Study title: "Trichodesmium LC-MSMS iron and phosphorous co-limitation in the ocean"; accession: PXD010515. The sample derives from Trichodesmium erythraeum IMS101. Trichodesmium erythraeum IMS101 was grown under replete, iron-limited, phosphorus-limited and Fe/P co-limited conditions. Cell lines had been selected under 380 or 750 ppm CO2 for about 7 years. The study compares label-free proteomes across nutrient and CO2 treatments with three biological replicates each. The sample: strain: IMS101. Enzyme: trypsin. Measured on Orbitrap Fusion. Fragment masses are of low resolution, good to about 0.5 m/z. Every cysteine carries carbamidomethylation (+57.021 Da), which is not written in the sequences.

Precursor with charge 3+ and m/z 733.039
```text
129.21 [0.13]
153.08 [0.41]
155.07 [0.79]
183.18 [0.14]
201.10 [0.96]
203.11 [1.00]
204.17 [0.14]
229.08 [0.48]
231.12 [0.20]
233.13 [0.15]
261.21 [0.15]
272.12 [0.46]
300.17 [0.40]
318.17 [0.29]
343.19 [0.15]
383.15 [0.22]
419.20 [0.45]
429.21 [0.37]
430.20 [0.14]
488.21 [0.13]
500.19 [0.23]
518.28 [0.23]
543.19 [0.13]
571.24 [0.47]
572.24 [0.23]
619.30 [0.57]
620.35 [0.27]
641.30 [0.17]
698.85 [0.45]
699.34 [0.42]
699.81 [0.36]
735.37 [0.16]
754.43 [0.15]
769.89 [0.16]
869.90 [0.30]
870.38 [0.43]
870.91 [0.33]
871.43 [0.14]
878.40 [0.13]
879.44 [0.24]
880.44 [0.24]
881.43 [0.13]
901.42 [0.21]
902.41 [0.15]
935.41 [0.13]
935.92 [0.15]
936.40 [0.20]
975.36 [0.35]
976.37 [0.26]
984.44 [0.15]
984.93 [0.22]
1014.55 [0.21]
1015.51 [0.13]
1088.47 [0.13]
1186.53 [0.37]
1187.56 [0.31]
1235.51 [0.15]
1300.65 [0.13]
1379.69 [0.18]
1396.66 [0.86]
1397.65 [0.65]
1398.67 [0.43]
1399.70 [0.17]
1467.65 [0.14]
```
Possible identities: not identified
Observed mass: 2196.095 Da